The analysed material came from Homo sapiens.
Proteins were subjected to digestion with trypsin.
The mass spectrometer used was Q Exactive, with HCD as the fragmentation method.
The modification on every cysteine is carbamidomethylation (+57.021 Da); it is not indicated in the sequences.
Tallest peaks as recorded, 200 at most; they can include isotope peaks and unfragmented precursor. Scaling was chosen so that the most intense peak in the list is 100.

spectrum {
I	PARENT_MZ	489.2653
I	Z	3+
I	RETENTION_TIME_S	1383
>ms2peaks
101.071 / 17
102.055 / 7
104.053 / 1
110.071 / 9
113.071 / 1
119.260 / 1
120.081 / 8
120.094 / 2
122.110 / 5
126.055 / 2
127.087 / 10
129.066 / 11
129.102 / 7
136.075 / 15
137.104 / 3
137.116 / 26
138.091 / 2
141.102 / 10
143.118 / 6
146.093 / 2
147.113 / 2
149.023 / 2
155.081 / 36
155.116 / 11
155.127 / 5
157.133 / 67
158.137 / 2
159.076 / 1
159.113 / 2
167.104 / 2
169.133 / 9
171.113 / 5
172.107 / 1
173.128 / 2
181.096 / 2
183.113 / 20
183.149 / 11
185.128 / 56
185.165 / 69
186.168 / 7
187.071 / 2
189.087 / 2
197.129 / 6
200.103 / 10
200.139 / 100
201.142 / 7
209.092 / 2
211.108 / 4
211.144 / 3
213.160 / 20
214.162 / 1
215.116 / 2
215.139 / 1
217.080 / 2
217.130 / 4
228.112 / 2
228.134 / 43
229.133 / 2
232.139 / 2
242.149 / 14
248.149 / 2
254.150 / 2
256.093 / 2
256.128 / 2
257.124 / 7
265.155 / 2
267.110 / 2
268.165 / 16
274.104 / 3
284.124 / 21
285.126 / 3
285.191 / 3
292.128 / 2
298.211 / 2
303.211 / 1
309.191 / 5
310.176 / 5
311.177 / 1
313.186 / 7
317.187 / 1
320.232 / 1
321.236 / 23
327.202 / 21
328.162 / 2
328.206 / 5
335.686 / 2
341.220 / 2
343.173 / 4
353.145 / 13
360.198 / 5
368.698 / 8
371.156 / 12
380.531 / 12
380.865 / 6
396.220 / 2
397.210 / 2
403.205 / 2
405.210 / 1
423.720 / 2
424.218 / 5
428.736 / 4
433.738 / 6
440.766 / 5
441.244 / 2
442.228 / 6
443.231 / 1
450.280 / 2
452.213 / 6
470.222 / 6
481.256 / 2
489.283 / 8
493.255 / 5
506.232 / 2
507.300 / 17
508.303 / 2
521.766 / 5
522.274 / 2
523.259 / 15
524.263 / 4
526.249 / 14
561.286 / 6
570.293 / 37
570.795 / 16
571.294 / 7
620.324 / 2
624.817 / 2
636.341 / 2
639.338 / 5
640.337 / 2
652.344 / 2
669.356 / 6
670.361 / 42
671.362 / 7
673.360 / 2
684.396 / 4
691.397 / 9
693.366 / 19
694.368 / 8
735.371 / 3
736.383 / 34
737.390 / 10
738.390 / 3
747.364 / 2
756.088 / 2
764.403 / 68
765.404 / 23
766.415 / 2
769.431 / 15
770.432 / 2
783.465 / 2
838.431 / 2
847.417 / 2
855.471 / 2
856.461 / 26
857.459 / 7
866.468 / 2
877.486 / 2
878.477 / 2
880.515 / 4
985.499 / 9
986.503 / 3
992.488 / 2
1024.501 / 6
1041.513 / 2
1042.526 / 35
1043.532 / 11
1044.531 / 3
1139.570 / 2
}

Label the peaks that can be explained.
185.128 is y(1); 321.236 is y(2); 450.280 is y(3); 507.300 is y(4); 254.150 is y(4)^2; 670.361 is y(5); 335.686 is y(5)^2; 769.431 is y(6); 856.461 is y(7); 428.736 is y(7)^2; 985.499 is y(8); 493.255 is y(8)^2; 1042.526 is y(9); 521.766 is y(9)^2; 1139.570 is y(10); 570.293 is y(10)^2; 380.531 is y(10)^3; 228.134 is b(2); 327.202 is b(3); 217.130 is y(3)-NH3^2; 561.286 is y(10)-H2O^2; 211.108 is b(2)-NH3; 309.191 is b(3)-H2O; 310.176 is b(3)-NH3; 200.139 is a(2); 256.093 is int GES-H2O; 274.104 is int GES; 284.124 is int PGE; 371.156 is int PGES; 470.222 is int PGESV; 102.055 is E immonium; 136.075 is Y immonium; 201.142 is a(2) 13C; 285.126 is int PGE 13C; 311.177 is b(3)-NH3 13C; 328.206 is b(3) 13C; 380.865 is y(10)^3 13C; 508.303 is y(4) 13C; 570.795 is y(10)^2 13C; 571.294 is y(10)^2 13C2; 671.362 is y(5) 13C; 770.432 is y(6) 13C; 857.459 is y(7) 13C; 986.503 is y(8) 13C; 1043.532 is y(9) 13C; 1044.531 is y(9) 13C2

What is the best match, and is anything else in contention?
NLVPGESVYGEK[Label:13C(6)15N(2)]R[Label:13C(6)15N(4)]
Confidence in the match: 99%
Other candidates: none close